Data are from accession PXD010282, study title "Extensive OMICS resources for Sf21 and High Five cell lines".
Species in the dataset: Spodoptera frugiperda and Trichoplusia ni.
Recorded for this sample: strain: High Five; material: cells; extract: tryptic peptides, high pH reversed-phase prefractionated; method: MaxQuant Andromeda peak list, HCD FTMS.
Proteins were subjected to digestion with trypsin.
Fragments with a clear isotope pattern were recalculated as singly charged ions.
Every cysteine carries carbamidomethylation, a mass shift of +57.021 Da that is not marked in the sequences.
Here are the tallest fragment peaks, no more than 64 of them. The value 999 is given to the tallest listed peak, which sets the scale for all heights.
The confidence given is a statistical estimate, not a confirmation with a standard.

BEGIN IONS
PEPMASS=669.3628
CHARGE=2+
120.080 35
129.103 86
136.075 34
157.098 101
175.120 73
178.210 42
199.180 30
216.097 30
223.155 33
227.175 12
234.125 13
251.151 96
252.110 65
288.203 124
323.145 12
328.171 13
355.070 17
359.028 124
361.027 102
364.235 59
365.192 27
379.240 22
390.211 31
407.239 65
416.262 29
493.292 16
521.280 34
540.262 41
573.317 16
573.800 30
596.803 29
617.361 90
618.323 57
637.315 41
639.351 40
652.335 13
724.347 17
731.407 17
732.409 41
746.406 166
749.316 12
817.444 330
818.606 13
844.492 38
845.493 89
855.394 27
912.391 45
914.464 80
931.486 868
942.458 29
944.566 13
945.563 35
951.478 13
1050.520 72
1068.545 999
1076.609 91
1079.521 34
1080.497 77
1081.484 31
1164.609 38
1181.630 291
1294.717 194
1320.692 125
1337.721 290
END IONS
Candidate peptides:
1) [+43.0058]-ILHNAESLELR | 0.85
PTMs: carbamylation on the N-terminus | Theoretical neutral mass: 1336.7099 Da | Mass error: +0.8 ppm | Share of listed intensity explained: 69% | Backbone bonds with an ion: 8 of 10 | Precursor neutral mass: 1336.711 Da
Identified fragments: 129.103 a1, 157.098 b1, 175.120 y1, 223.155 internal-LH-CO, 251.151 internal-LH, 252.110 internal-HN, 288.203 y2, 323.145 internal-HNA, 365.192 y6-NH3^2+, 407.239 b3, 493.292 a4, 521.280 b4, 617.361 y5, 746.406 y6, 817.444 y7, 914.464 y8-NH3, 931.486 y8, 1050.520 b9, 1068.545 y9, 1164.609 y10-NH3, 1181.630 y10, 1337.721 precursor